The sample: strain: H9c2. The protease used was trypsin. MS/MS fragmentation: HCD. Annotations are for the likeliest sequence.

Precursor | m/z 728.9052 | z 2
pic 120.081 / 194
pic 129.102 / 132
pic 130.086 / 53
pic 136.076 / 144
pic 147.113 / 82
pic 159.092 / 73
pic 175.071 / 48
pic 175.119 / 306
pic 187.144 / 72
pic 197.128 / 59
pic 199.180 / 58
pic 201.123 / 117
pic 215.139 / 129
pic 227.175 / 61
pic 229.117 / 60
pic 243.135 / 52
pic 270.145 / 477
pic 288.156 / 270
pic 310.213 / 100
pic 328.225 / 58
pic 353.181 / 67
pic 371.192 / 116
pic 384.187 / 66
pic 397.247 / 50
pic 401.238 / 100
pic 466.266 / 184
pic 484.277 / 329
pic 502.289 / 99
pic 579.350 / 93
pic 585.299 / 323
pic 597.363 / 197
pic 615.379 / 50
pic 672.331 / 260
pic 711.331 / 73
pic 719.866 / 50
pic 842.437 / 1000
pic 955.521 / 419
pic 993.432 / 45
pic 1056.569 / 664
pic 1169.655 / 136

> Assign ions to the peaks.
175.071	b_2
175.119	y_1
187.144	int(LT-CO)
197.128	int(LT-H2O)
199.180	int(LL-CO)
201.123	int(SL)
215.139	int(LT)
227.175	int(LL)
270.145	b_3-H2O
288.156	b_3
310.213	int(LLT-H2O)
328.225	int(LLT)
384.187	y_3-NH3
401.238	b_4
484.277	b_5-H2O
502.289	b_5
585.299	y_5
597.363	b_6-H2O
672.331	y_6
842.437	y_8
955.521	y_9
1056.569	y_10
1169.655	y_11

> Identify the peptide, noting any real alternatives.
1. SSLLTILGSPSPER	0.99

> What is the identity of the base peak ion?
Ion y_8 is the peak at m/z 842.437: the last 8 residues (LGSPSPER), charge 1+.

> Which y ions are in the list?
y1, y5, y6, y8, y9, y10 and y11.

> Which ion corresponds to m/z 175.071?
Peak m/z 175.071 -> b_2: the first 2 residues (SS), charge 1+.

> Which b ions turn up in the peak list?
b2, b3, b4 and b5.